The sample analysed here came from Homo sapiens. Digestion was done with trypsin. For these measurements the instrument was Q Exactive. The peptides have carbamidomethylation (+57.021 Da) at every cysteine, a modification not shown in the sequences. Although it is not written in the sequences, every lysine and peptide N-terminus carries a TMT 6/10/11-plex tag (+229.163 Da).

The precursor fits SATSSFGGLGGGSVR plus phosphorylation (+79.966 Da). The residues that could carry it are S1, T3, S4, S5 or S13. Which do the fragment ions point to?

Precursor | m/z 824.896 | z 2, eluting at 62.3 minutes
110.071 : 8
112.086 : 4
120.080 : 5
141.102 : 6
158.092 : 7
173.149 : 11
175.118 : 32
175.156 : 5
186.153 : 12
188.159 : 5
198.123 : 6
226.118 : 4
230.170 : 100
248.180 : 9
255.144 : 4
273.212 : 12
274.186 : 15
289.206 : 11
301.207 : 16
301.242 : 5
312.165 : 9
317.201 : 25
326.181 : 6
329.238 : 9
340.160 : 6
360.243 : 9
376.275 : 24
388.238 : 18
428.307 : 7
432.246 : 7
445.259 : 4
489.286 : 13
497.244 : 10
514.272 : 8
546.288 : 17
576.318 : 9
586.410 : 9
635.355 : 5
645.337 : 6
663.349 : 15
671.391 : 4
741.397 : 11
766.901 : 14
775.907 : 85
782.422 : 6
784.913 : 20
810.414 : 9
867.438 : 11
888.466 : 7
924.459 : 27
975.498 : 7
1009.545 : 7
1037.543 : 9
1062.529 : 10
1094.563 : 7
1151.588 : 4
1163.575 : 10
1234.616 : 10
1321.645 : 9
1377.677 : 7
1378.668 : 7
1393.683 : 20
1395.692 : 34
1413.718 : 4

Ion evidence (b5 at 663.349, b7 at 867.438 and b8 at 924.459) fits S13, not S5. Fits S13, not S4: b5 at 663.349, b7 at 867.438 and b8 at 924.459. Agreement with b3 at 489.286, b5 at 663.349 and b8 at 924.459 is found for S13 but not for T3. The modification is located at S13, i.e. SATSSFGGLGGGS(ph)VR.

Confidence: secure
Ions assigned:
112.086 → immonium R-NH3
120.080 → immonium F
158.092 → y1-NH3
175.118 → y1
230.170 → intact tag
274.186 → y2
289.206 → a1
317.201 → b1
360.243 → a2
388.238 → b2
489.286 → b3
514.272 → y6-H3PO4
576.318 → b4
635.355 → a5
645.337 → b5-H2O
663.349 → b5
741.397 → y9-H3PO4
775.907 → precursor-H3PO4²⁺
782.422 → a6
810.414 → b6
867.438 → b7
888.466 → y10-H3PO4
924.459 → b8
975.498 → y11-H3PO4
1009.545 → a9
1037.543 → b9
1062.529 → y12-H3PO4
1094.563 → b10
1151.588 → b11
1163.575 → y13-H3PO4
1234.616 → y14-H3PO4